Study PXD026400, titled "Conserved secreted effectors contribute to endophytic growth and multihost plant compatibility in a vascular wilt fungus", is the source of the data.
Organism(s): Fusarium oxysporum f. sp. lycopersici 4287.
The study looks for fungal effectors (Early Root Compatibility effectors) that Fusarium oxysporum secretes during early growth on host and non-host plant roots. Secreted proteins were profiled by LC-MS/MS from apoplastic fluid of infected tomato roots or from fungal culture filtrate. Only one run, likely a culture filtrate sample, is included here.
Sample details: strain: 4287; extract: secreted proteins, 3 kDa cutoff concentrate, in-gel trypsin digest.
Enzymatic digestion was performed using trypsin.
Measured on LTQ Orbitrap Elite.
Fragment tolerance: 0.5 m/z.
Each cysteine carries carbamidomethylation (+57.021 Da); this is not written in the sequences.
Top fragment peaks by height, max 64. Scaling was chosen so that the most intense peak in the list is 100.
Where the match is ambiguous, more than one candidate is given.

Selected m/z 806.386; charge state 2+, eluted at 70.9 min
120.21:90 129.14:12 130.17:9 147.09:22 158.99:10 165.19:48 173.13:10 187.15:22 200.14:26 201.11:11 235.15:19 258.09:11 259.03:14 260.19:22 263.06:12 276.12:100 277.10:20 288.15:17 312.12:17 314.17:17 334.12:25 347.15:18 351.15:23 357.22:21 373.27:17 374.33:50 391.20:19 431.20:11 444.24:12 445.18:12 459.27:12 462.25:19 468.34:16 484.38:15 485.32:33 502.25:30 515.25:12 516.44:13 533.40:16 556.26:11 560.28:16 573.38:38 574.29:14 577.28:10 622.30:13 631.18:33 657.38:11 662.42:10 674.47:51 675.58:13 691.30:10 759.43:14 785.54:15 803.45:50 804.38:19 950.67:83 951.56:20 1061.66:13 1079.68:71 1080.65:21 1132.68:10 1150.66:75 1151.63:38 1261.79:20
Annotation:
120.21 Imm-F
950.67 y8
1150.66 y10
1079.68 y9
674.47 y6
374.33 y3
803.45 y7
1151.63 y10 isotope
573.38 y5
485.32 y4-NH3
502.25 y4
334.12 b3
187.15 b2
260.19 y2
147.09 y1
357.22 y3-NH3
1080.65 y9 isotope
951.56 y8 isotope
462.25 b4
804.38 y7 isotope
533.40 b5
484.38 y4-H2O
785.54 y7-H2O
574.29 y5 isotope
1061.66 y9-H2O
675.58 y6 isotope
516.44 b5-NH3
129.14 y1-H2O
444.24 b4-H2O
515.25 b5-H2O
657.38 y6-NH3
1132.68 y10-H2O
662.42 b6
158.99 a2
First choice: ADFQAEFETAQNLK - confident, 99%
Calculated monoisotopic mass: 1610.7577 Da | Matched intensity: 62% | Backbone bonds with an ion: 12 of 13